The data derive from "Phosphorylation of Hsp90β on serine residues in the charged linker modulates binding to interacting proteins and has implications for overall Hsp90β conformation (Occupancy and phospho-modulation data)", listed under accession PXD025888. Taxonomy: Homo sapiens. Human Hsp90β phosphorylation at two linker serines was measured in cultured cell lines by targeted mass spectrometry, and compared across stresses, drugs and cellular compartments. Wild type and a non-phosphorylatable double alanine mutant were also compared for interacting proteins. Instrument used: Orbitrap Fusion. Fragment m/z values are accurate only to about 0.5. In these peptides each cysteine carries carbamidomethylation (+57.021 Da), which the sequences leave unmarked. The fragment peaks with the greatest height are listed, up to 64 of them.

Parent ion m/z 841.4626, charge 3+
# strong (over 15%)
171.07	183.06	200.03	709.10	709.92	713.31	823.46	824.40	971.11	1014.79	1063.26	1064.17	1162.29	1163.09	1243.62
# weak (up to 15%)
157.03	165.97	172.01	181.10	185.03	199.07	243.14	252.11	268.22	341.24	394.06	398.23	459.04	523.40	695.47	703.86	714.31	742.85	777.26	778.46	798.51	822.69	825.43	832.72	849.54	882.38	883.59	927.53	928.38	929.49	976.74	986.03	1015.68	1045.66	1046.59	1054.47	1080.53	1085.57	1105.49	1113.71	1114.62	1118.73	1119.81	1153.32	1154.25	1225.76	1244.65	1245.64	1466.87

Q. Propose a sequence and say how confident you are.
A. {"AQPTPSSSATQSK(+8.01)PTPVK(+8.01)PNYALK(+8.01)": 0.99}

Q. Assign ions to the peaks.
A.
* 183.06 = b2-NH3
* 200.03 = b2
* 252.11 = y4++
* 268.22 = y2
* 398.23 = b4
* 523.40 = y9++
* 695.47 = y6-H2O
* 709.10 = y20+++
* 713.31 = y6
* 714.31 = y6 isotope
* 742.85 = y21+++
* 849.54 = y7
* 927.53 = y17++
* 971.11 = y18++
* 1014.79 = y19++
* 1045.66 = y9
* 1046.59 = y9 isotope
* 1054.47 = y20-NH3++ or y20-H2O++
* 1063.26 = y20++
* 1113.71 = y21++
* 1153.32 = y22-H2O++
* 1162.29 = y22++
* 1225.76 = y11-H2O
* 1243.62 = y11
* 1244.65 = y11 isotope
* 1466.87 = y13

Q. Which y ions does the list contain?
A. y2, y4, y6, y7, y9, y11, y13, y17, y18, y19, y20, y21 and y22.

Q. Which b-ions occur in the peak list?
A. b2 and b4.

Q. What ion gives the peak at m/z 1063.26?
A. m/z 1063.26 is labelled y20++, which refers to the last 20 residues (PSSSATQSKPTPVKPNYALK), charge 2+.